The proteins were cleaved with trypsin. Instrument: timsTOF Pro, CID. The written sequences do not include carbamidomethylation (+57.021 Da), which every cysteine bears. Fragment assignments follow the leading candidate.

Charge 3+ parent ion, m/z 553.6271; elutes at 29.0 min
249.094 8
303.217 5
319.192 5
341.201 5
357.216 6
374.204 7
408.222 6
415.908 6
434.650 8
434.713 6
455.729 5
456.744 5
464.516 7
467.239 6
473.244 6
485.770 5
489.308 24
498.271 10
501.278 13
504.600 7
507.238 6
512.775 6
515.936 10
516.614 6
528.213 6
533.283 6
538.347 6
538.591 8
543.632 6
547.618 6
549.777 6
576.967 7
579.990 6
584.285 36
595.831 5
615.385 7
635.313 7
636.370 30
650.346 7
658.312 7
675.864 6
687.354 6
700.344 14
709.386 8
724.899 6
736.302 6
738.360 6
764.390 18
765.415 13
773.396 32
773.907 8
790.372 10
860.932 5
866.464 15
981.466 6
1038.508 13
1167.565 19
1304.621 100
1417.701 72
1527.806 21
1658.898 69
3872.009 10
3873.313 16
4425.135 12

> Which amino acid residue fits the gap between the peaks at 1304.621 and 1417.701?
Gap 113.080: leucine or isoleucine (L/I), residue mass 113.084.

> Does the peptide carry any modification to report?
No.

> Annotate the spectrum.
- y2, 303.217
- y5-H2O^2, 374.204
- y12^3, 515.936
- y9^2, 584.285
- y4, 636.370
- y11-H2O^2, 700.344
- y12-H2O^2, 764.390
- y5, 765.415
- y12^2, 773.396
- y6, 866.464
- y8, 1038.508
- y9, 1167.565
- y10, 1304.621
- y11, 1417.701
- y12-H2O, 1527.806

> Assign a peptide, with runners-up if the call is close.
IKLHEGDTEFWKR
Estimated confidence: 99%